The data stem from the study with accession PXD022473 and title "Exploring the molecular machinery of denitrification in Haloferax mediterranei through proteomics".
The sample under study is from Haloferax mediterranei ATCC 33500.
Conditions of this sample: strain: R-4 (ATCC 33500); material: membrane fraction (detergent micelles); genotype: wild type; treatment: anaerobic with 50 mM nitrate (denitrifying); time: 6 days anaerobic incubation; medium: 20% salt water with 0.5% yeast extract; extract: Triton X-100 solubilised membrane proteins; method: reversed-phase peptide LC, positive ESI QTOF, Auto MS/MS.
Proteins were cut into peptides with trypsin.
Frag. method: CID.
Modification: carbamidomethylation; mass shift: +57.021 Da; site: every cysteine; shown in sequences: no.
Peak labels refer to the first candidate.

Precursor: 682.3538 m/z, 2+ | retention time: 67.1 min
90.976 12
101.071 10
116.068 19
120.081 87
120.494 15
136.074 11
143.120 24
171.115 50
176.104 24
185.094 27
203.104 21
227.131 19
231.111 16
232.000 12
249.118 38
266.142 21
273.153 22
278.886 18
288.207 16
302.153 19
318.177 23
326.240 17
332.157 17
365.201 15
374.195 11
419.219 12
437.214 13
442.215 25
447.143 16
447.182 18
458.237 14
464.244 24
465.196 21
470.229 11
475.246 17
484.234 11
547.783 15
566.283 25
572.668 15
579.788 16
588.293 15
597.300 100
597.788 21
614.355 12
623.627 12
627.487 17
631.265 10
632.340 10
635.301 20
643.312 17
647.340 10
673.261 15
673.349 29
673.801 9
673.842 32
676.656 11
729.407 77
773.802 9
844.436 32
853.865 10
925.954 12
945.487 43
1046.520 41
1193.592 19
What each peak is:
imm(F) 120.08
a2 143.12
b2 171.12
int(TT) 203.10
y2 288.21
b3 318.18
y7^2 365.20
y9-H2O^2 464.24
int(FTTD) 465.20
y11-H2O^2 588.29
y11^2 597.30
b6 635.30
precursor-H2O^2 673.35
precursor-NH3^2 673.84
y7 729.41
y8 844.44
y9 945.49
y10 1046.52
y11 1193.59
Assignment: AVFTTDPGMGVIR
Certainty: 99%
Could also be: none
Theoretical neutral mass: 1362.6966 Da | Error: -2.6 ppm | Cleavages seen: 6 of 12 | Protein match: Probable urocanate hydratase (hutU, I3RB40) | Residues: 541-553 | Species: Haloferax mediterranei